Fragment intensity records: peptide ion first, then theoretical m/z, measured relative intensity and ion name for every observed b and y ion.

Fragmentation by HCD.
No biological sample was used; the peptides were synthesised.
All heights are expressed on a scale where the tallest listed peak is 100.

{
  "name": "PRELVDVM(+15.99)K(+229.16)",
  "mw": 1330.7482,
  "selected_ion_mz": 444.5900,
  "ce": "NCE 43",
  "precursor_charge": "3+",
  "mz": [192.106, 248.648, 254.161, 262.159, 355.695, 376.276, 383.204, 496.288, 523.311, 595.356, 622.380, 710.383, 809.452],
  "RelativeIntensity": [6, 10, 29, 2, 5, 100, 43, 51, 22, 18, 2, 72, 2],
  "annotation": ["b3²⁺", "b4²⁺", "b2", "y2²⁺", "b6²⁺", "y1", "b3", "b4", "y2", "b5", "y3", "b6", "b7"]
}

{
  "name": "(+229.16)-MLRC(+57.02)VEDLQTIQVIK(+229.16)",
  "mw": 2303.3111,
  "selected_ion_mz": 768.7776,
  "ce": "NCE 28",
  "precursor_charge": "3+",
  "mz": [245.184, 315.702, 358.747, 361.211, 376.276, 395.717, 415.289, 445.251, 465.813, 489.360, 509.772, 529.842, 567.286, 588.428, 623.828, 687.857, 716.487, 738.381, 794.923, 829.571, 858.952, 908.487, 930.619, 972.561, 1058.677, 1133.564, 1171.761, 1246.649, 1374.707, 1475.755],
  "RelativeIntensity": [3, 3, 9, 2, 68, 2, 4, 1, 1, 93, 10, 2, 100, 62, 14, 60, 78, 81, 52, 17, 53, 31, 13, 1, 2, 3, 8, 2, 2, 1],
  "annotation": ["y2²⁺", "b3²⁺", "y4²⁺", "b1", "y1", "b4²⁺", "y5²⁺", "b5²⁺", "y6²⁺", "y2", "b6²⁺", "y7²⁺", "b7²⁺", "y3", "b8²⁺", "b9²⁺", "y4", "b10²⁺", "b11²⁺", "y5", "b12²⁺", "b13²⁺", "y6", "y14²⁺", "y7", "b7", "y8", "b8", "b9", "b10"]
}

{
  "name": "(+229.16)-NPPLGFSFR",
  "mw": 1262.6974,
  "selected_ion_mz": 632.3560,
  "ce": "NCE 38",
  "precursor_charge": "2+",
  "mz": [175.119, 322.187, 344.213, 409.219, 412.227, 441.266, 460.753, 556.288, 613.309, 651.403, 708.424, 726.393, 823.446, 855.493, 920.499, 942.525, 1089.593],
  "RelativeIntensity": [39, 4, 100, 3, 6, 10, 15, 2, 9, 8, 16, 5, 17, 7, 65, 8, 4],
  "annotation": ["y1", "y2", "b1", "y3", "y7²⁺", "b2", "y8²⁺", "y4", "y5", "b4", "b5", "y6", "y7", "b6", "y8", "b7", "b8"]
}

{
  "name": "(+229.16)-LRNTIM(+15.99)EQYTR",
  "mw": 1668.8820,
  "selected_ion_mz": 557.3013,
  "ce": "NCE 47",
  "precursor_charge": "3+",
  "mz": [175.119, 250.181, 276.167, 307.203, 343.254, 357.727, 414.269, 439.230, 487.786, 499.355, 552.308, 567.289, 696.331, 714.446, 827.530],
  "RelativeIntensity": [100, 23, 14, 10, 24, 22, 14, 15, 2, 6, 2, 24, 14, 5, 2],
  "annotation": ["y1", "b2²⁺", "y2", "b3²⁺", "b1", "b4²⁺", "b5²⁺", "y3", "b6²⁺", "b2", "b7²⁺", "y4", "y5", "b4", "b5"]
}

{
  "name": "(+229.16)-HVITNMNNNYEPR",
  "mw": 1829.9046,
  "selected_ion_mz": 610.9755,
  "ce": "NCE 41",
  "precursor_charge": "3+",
  "mz": [175.119, 184.118, 233.652, 272.172, 290.194, 340.718, 367.229, 397.740, 401.214, 463.260, 466.298, 564.278, 579.382, 678.321, 680.429, 792.363, 794.472, 906.406, 925.513, 1037.447, 1151.490],
  "RelativeIntensity": [23, 3, 6, 90, 8, 7, 100, 10, 8, 3, 100, 14, 29, 11, 8, 14, 16, 12, 2, 3, 2],
  "annotation": ["y1", "b1²⁺", "b2²⁺", "y2", "b3²⁺", "b4²⁺", "b1", "b5²⁺", "y3", "b6²⁺", "b2", "y4", "b3", "y5", "b4", "y6", "b5", "y7", "b6", "y8", "y9"]
}

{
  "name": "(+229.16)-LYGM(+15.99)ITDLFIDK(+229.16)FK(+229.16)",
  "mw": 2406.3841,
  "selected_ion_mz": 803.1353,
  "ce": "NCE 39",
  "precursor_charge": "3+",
  "mz": [343.254, 376.276, 440.805, 498.318, 506.318, 523.344, 554.860, 563.339, 628.394, 684.936, 710.374, 742.450, 792.974, 823.459, 849.516, 880.602, 943.031, 951.544, 995.629, 1016.565, 1033.076, 1039.533, 1108.713, 1152.617, 1255.781, 1368.865, 1527.797, 1584.940],
  "RelativeIntensity": [53, 27, 100, 12, 22, 21, 14, 14, 13, 49, 10, 20, 14, 4, 7, 15, 2, 2, 16, 3, 3, 8, 9, 3, 5, 2, 1, 2],
  "annotation": ["b1", "y1", "y3²⁺", "y4²⁺", "b2", "y2", "y5²⁺", "b3", "y6²⁺", "y7²⁺", "b4", "y8²⁺", "y9²⁺", "b5", "y10²⁺", "y3", "b12²⁺", "y12²⁺", "y4", "b13²⁺", "y13²⁺", "b7", "y5", "b8", "y6", "y7", "b11", "y9"]
}

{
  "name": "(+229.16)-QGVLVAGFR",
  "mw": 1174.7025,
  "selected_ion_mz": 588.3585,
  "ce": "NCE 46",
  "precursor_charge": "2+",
  "mz": [175.119, 322.187, 358.229, 379.209, 415.250, 450.246, 514.319, 549.314, 627.403, 662.398, 726.471, 761.467, 797.508, 818.488, 854.530],
  "RelativeIntensity": [65, 4, 27, 8, 60, 15, 100, 8, 80, 8, 21, 4, 7, 14, 4],
  "annotation": ["y1", "y2", "b1", "y3", "b2", "y4", "b3", "y5", "b4", "y6", "b5", "y7", "b6", "y8", "b7"]
}

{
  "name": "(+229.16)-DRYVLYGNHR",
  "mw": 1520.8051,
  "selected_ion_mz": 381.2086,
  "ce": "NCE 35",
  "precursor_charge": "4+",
  "mz": [156.593, 175.119, 251.153, 312.178, 332.684, 345.197, 382.219, 426.221, 438.761, 483.242, 520.292, 548.803, 605.825, 646.306, 763.430],
  "RelativeIntensity": [18, 68, 30, 19, 22, 68, 100, 11, 48, 22, 14, 7, 5, 7, 6],
  "annotation": ["y2²⁺", "y1", "b2²⁺", "y2", "b3²⁺", "b1", "b4²⁺", "y3", "b5²⁺", "y4", "b6²⁺", "b7²⁺", "b8²⁺", "y5", "b4"]
}

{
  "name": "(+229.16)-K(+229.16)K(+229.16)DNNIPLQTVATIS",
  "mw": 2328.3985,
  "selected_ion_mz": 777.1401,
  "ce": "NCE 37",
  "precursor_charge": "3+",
  "mz": [219.134, 472.847, 530.360, 587.382, 644.403, 700.945, 749.471, 806.013, 870.043, 920.567, 970.101, 1005.619, 1059.713, 1287.799, 1400.883],
  "RelativeIntensity": [7, 1, 24, 3, 63, 100, 13, 45, 37, 19, 4, 4, 3, 6, 6],
  "annotation": ["y2", "b2²⁺", "b3²⁺", "b4²⁺", "b5²⁺", "b6²⁺", "b7²⁺", "b8²⁺", "b9²⁺", "b10²⁺", "b11²⁺", "b12²⁺", "b3", "b5", "b6"]
}